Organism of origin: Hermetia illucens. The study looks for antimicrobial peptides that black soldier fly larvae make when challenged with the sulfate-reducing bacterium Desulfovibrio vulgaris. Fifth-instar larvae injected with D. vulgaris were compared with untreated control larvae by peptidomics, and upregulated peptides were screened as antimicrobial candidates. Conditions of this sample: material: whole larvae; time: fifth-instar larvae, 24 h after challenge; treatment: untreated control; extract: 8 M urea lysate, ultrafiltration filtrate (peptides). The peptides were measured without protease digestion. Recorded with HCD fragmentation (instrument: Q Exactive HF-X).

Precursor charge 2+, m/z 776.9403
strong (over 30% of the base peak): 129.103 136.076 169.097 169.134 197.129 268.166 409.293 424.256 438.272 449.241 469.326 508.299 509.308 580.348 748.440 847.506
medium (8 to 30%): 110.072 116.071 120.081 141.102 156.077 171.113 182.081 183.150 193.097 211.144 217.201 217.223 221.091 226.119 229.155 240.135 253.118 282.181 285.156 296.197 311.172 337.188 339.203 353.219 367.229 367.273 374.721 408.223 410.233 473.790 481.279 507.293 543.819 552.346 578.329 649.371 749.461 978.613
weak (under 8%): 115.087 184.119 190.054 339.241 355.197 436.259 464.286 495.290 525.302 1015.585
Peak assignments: 182.081: y1; 253.118: y2; 449.241: y4; 169.097: b2; 268.166: b3; 367.229: b4; 438.272: b5; 509.308: b6; 580.348: b7; 748.440: b9; 847.506: b10; 1015.585: b12-H2O; 141.102: a2; 339.241: a4; 240.135: AAP internal; 296.197: PVV internal; 311.172: AAAP internal; 339.203: APAV internal; 355.197: VSAP internal; 525.302: PAVVSA internal; 136.076: immonium Y
Match: APVVAAAPAVVSAPVAY
Probability correct: 99%
Lower-ranked matches: none in contention
Chemical formula: C73H117N17O20
Error: -0.0 ppm
Matched intensity: 43%
Cleavages seen: 11 of 16
Measured neutral mass: 1551.866 Da
Order not shown by the fragments: A1-P2, P8-A9, V11-A13, P14-V15